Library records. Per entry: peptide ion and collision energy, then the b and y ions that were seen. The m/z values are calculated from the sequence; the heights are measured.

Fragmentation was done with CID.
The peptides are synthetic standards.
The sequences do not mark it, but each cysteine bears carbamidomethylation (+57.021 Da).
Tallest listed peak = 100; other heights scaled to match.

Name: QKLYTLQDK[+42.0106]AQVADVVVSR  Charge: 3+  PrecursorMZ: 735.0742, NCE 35
<pre>
m/z 257.161 I 2 (b2)
m/z 262.151 I 10 (y2)
m/z 280.182 I 1 (y5^2)
m/z 361.219 I 19 (y3)
m/z 370.245 I 4 (b3)
m/z 373.214 I 1 (y7^2)
m/z 422.748 I 3 (y8^2)
m/z 438.253 I 1 (b7^2)
m/z 460.288 I 28 (y4)
m/z 486.777 I 10 (y9^2)
m/z 495.766 I 3 (b8^2)
m/z 522.296 I 2 (y10^2)
m/z 533.308 I 5 (b4)
m/z 559.356 I 28 (y5)
m/z 580.819 I 9 (b9^2)
m/z 607.349 I 26 (y11^2)
m/z 616.338 I 16 (b10^2)
m/z 634.356 I 9 (b5)
m/z 664.862 I 13 (y12^2)
m/z 674.383 I 48 (y6)
m/z 680.367 I 28 (b11^2)
m/z 728.891 I 11 (y13^2)
m/z 745.420 I 100 (y7)
m/z 747.440 I 10 (b6)
m/z 765.420 I 9 (b13^2)
m/z 785.433 I 6 (y14^2)
m/z 822.933 I 16 (b14^2)
m/z 835.957 I 12 (y15^2)
m/z 844.489 I 53 (y8)
m/z 872.467 I 19 (b15^2)
m/z 875.499 I 6 (b7)
m/z 917.489 I 5 (y16^2)
m/z 922.002 I 15 (b16^2)
m/z 971.536 I 19 (b17^2)
m/z 972.547 I 43 (y9)
m/z 974.031 I 7 (y17^2)
m/z 990.525 I 9 (b8)
m/z 1015.052 I 4 (b18^2)
m/z 1038.078 I 2 (y18^2)
m/z 1043.584 I 17 (y10)
m/z 1160.631 I 5 (b9)
m/z 1213.690 I 4 (y11)
m/z 1231.668 I 10 (b10)
m/z 1328.717 I 2 (y12)
m/z 1458.795 I 1 (b12)
</pre>

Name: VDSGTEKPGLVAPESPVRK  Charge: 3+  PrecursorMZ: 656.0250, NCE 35
<pre>
m/z 215.103 I 5 (b2)
m/z 293.687 I 3 (y5^2)
m/z 302.135 I 2 (b3)
m/z 406.735 I 78 (y7^2)
m/z 407.701 I 7 (b8^2)
m/z 442.253 I 35 (y8^2)
m/z 460.204 I 1 (b5)
m/z 491.788 I 5 (y9^2)
m/z 492.753 I 2 (b10^2)
m/z 499.335 I 15 (y4)
m/z 542.288 I 6 (b11^2)
m/z 548.330 I 2 (y10^2)
m/z 577.806 I 7 (b12^2)
m/z 586.367 I 31 (y5)
m/z 589.246 I 7 (b6)
m/z 625.367 I 13 (y12^2)
m/z 626.333 I 5 (b13^2)
m/z 689.414 I 11 (y13^2)
m/z 690.854 I 4 (b14^2)
m/z 715.410 I 10 (y6)
m/z 717.341 I 5 (b7)
m/z 734.370 I 2 (b15^2)
m/z 753.936 I 12 (y14^2)
m/z 804.459 I 7 (y15^2)
m/z 812.462 I 100 (y7)
m/z 814.394 I 12 (b8)
m/z 832.970 I 16 (y16^2)
m/z 871.416 I 3 (b9)
m/z 876.486 I 55 (y17^2)
m/z 883.500 I 17 (y8)
m/z 910.481 I 4 (b18^2)
m/z 934.000 I 14 (y18^2)
m/z 982.568 I 3 (y9)
m/z 984.500 I 11 (b10)
m/z 1083.568 I 14 (b11)
m/z 1154.605 I 29 (b12)
</pre>

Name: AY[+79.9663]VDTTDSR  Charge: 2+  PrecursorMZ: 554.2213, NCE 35
<pre>
m/z 175.119 I 2 (y1)
m/z 262.151 I 40 (y2)
m/z 315.074 I 94 (b2)
m/z 377.178 I 16 (y3)
m/z 414.142 I 47 (b3)
m/z 478.226 I 30 (y4)
m/z 518.703 I 3 (y8^2)
m/z 529.169 I 27 (b4)
m/z 579.273 I 35 (y5)
m/z 630.217 I 12 (b5)
m/z 694.300 I 83 (y6)
m/z 731.265 I 4 (b6)
m/z 793.369 I 100 (y7)
m/z 846.292 I 16 (b7)
m/z 933.324 I 1 (b8)
m/z 1036.398 I 3 (y8)
</pre>

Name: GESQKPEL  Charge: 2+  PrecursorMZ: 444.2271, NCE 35
<pre>
m/z 132.102 I 6 (y1)
m/z 187.071 I 40 (b2)
m/z 243.650 I 2 (y4^2)
m/z 261.145 I 1 (y2)
m/z 274.103 I 11 (b3)
m/z 307.679 I 1 (y5^2)
m/z 314.158 I 2 (b6^2)
m/z 351.195 I 41 (y6^2)
m/z 358.197 I 24 (y3)
m/z 378.680 I 7 (b7^2)
m/z 402.162 I 13 (b4)
m/z 415.716 I 3 (y7^2)
m/z 486.292 I 28 (y4)
m/z 530.257 I 10 (b5)
m/z 614.351 I 18 (y5)
m/z 627.310 I 2 (b6)
m/z 701.383 I 100 (y6)
m/z 756.352 I 35 (b7)
</pre>

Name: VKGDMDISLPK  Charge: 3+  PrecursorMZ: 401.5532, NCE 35
<pre>
m/z 147.113 I 1 (y1)
m/z 200.613 I 6 (b4^2)
m/z 222.644 I 7 (y4^2)
m/z 228.171 I 4 (b2)
m/z 244.166 I 12 (y2)
m/z 266.133 I 4 (b5^2)
m/z 279.186 I 20 (y5^2)
m/z 323.647 I 33 (b6^2)
m/z 336.700 I 5 (y6^2)
m/z 357.250 I 19 (y3)
m/z 380.189 I 43 (b7^2)
m/z 423.705 I 6 (b8^2)
m/z 444.282 I 100 (y4)
m/z 480.247 I 2 (b9^2)
m/z 488.244 I 4 (y9^2)
m/z 528.773 I 18 (b10^2)
m/z 531.260 I 6 (b5)
m/z 552.292 I 2 (y10^2)
m/z 557.366 I 16 (y5)
m/z 646.286 I 41 (b6)
m/z 672.393 I 6 (y6)
m/z 759.371 I 4 (b7)
</pre>

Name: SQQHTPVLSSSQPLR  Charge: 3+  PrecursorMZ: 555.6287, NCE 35
<pre>
m/z 175.119 I 6 (y1)
m/z 216.098 I 3 (b2)
m/z 291.635 I 6 (b5^2)
m/z 300.677 I 6 (y5^2)
m/z 344.156 I 6 (b3)
m/z 385.256 I 100 (y3)
m/z 387.709 I 21 (y7^2)
m/z 389.696 I 21 (b7^2)
m/z 444.251 I 24 (y8^2)
m/z 446.238 I 68 (b8^2)
m/z 481.215 I 24 (b4)
m/z 489.754 I 35 (b9^2)
m/z 513.314 I 38 (y4)
m/z 533.270 I 41 (b10^2)
m/z 542.311 I 3 (y10^2)
m/z 576.786 I 21 (b11^2)
m/z 582.263 I 9 (b5)
m/z 600.346 I 56 (y5)
m/z 640.815 I 97 (b12^2)
m/z 687.378 I 38 (y6)
m/z 689.341 I 6 (b13^2)
m/z 725.394 I 9 (y13^2)
m/z 745.884 I 21 (b14^2)
m/z 774.410 I 62 (y7)
m/z 778.384 I 29 (b7)
m/z 887.495 I 9 (y8)
m/z 891.468 I 26 (b8)
m/z 978.500 I 6 (b9)
</pre>